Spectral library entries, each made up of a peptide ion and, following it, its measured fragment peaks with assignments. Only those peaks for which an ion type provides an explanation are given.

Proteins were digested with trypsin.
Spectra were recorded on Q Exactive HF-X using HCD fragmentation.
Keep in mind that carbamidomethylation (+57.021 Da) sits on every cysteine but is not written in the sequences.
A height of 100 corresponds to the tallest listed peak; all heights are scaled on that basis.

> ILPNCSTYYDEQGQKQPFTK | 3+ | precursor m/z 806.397
add_peak(120.083, 7) = imm F
add_peak(129.104, 7) = y1-H2O
add_peak(133.045, 4) = imm C(cam)
add_peak(136.077, 4) = imm Y
add_peak(147.115, 6) = y1
add_peak(199.183, 45) = a2
add_peak(227.178, 17) = b2
add_peak(248.164, 8) = y2
add_peak(372.139, 12) = int(PNC)
add_peak(459.173, 4) = int(PNCS)
add_peak(492.288, 24) = y4
add_peak(595.814, 4) = y10++
add_peak(596.322, 4) = y10++ iso1
add_peak(620.354, 4) = y5
add_peak(723.286, 3) = int(PNCSTY)
add_peak(731.009, 47) = y18+++
add_peak(731.341, 100) = y18+++ iso1
add_peak(734.865, 6) = y12++
add_peak(748.449, 4) = y6
add_peak(816.396, 6) = y13++
add_peak(866.922, 5) = y14++
add_peak(867.424, 8) = y14++ iso1
add_peak(910.446, 9) = y15++
add_peak(910.941, 13) = y15++ iso1
add_peak(933.530, 6) = y8
add_peak(990.458, 11) = y16++
add_peak(990.959, 19) = y16++ iso1
add_peak(1047.483, 9) = y17++
add_peak(1047.976, 14) = y17++ iso1
add_peak(1087.489, 5) = y18-NH3++
add_peak(1096.012, 19) = y18++
add_peak(1096.509, 37) = y18++ iso1
Match probability: 0.99

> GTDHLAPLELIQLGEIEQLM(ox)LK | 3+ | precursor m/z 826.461
add_peak(101.073, 15) = imm Q
add_peak(147.115, 15) = y1
add_peak(242.153, 34) = int(IQ)
add_peak(300.160, 10) = int(LGE)
add_peak(340.191, 14) = int(PLE)
add_peak(407.238, 28) = y3
add_peak(467.742, 26) = b9++
add_peak(520.324, 19) = y4
add_peak(524.285, 68) = b10++
add_peak(580.829, 22) = b11++
add_peak(595.289, 49) = b6
add_peak(644.861, 14) = b12++
add_peak(648.382, 20) = y5
add_peak(650.364, 11) = y11-H2O++
add_peak(713.433, 12) = y6-CH4SO
add_peak(777.428, 42) = y6
add_peak(805.420, 10) = b8
add_peak(890.515, 25) = y7
add_peak(934.475, 66) = b9
add_peak(1012.580, 31) = y9-CH4SO
add_peak(1019.555, 20) = y8
add_peak(1047.562, 100) = b10
add_peak(1076.579, 90) = y9
add_peak(1125.667, 13) = y10-CH4SO
add_peak(1160.649, 31) = b11
add_peak(1189.663, 29) = y10
add_peak(1288.705, 17) = b12
add_peak(1317.723, 12) = y11
Match probability: 0.99